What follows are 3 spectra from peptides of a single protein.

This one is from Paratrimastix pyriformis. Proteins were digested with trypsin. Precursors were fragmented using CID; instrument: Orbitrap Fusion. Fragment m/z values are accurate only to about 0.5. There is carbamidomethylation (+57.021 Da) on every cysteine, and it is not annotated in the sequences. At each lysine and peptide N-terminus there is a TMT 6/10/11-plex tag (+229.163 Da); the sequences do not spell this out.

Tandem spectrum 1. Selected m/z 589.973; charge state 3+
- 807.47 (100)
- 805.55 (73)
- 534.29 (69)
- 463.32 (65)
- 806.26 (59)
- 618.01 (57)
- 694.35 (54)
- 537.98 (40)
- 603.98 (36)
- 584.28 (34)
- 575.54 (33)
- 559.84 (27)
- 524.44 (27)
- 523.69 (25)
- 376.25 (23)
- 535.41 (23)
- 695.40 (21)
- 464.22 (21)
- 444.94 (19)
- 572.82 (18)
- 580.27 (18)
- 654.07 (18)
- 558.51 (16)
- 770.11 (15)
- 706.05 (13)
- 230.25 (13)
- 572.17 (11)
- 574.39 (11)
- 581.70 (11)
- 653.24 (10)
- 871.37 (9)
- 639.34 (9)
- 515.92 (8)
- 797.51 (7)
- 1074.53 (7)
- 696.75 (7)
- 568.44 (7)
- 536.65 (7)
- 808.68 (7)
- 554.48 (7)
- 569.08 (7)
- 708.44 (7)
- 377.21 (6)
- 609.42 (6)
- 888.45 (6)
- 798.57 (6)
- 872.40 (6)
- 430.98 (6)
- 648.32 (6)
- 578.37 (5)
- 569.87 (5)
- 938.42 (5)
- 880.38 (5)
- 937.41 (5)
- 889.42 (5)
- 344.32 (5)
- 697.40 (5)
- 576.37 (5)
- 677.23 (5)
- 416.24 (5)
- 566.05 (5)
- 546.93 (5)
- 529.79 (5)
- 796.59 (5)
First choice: RSPTCGWCASK
How sure: 99%
Fragment annotation:
y1: 376.25
y1 isotope: 377.21
b5++: 416.24
b6++: 444.94
y2: 463.32
y2 isotope: 464.22
y3: 534.29
y3 isotope: 535.41
b7++: 537.98
prec-H2O+++: 584.28
b8++: 618.01
y9-H2O++: 639.34
y9++: 648.32
b9++ or b4-H2O: 653.24
y4: 694.35
y4 isotope: 695.40
b10++: 696.75
b6-NH3: 871.37
b6-NH3 isotope: 872.40
y5: 880.38
b6: 888.45
y6: 937.41
b7: 1074.53

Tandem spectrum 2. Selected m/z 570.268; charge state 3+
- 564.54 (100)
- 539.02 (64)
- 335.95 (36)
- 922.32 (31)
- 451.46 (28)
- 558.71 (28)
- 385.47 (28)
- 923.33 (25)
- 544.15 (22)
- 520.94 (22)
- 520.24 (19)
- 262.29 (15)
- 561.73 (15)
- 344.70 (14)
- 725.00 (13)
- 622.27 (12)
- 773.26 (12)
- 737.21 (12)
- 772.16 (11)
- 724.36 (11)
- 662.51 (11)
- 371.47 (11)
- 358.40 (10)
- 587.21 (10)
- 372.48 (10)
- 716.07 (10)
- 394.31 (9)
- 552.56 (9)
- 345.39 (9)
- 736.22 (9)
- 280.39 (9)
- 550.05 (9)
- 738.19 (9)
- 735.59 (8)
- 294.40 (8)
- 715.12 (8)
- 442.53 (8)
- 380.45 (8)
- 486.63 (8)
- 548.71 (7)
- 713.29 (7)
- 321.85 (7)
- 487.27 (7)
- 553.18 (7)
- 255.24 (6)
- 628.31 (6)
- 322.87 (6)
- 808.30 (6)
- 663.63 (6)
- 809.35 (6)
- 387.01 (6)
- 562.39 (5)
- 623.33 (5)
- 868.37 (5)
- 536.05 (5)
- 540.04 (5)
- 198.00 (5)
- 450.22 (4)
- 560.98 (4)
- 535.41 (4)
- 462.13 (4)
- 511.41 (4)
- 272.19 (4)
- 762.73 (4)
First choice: YGHTVNADCAESR
How sure: 99%
Fragment annotation:
b3++: 294.40
b4++: 344.70
b5++: 394.31
b2: 450.22
b6++: 451.46
b7++: 486.63
y9++: 511.41
b8++: 544.15
y10++: 561.73
prec-H2O+++: 564.54
b3: 587.21
y5: 622.27
y5 isotope: 623.33
b11++: 724.36
y6: 737.21
y7: 808.30
y8: 922.32

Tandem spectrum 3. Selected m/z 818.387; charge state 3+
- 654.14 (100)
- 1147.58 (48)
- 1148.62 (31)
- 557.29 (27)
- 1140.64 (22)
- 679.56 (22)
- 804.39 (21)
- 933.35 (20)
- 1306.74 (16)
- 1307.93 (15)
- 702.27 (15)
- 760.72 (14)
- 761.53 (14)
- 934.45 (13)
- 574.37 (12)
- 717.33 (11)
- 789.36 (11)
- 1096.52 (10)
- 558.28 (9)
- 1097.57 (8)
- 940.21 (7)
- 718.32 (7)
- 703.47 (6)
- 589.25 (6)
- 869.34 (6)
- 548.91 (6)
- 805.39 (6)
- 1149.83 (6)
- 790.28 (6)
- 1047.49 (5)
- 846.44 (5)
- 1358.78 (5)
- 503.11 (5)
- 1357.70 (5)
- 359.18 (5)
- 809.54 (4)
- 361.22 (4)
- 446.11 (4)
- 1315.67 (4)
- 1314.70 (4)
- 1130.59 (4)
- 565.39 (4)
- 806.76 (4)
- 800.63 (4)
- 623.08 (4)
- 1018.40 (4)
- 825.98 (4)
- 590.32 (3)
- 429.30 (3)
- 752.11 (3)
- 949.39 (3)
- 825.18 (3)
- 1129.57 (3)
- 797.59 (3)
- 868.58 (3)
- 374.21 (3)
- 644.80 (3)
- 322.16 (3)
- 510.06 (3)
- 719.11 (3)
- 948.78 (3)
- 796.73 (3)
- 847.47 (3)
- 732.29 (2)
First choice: QACLSGDGEPLYESCPVWR
How sure: 99%
Fragment annotation:
y5++: 359.18
y2: 361.22
b2: 429.30
y4: 557.29
y4 isotope: 558.28
b9++: 574.37
b3: 589.25
y10++: 654.14
b11++: 679.56
b4: 702.27
y5: 717.33
b12++: 760.72
b5: 789.36
b5 isotope: 790.28
y6: 804.39
y6 isotope: 805.39
b6: 846.44
b6 isotope: 847.47
y7: 933.35
y7 isotope: 934.45
b8: 1018.40
y8: 1096.52
y8 isotope: 1097.57
b9: 1147.58
b9 isotope: 1148.62
y10: 1306.74
y10 isotope: 1307.93
b11: 1357.70
b11 isotope: 1358.78

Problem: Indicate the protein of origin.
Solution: CRE-TAG-53 protein (PAPYR_2922, A0ABQ8UND7).

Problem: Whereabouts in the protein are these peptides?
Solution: YGHTVNADCAESR (144-156), RSPTCGWCASK (354-364), QACLSGDGEPLYESCPVWR (365-383).

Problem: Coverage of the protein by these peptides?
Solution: 43 of the 665 residues, or 6%.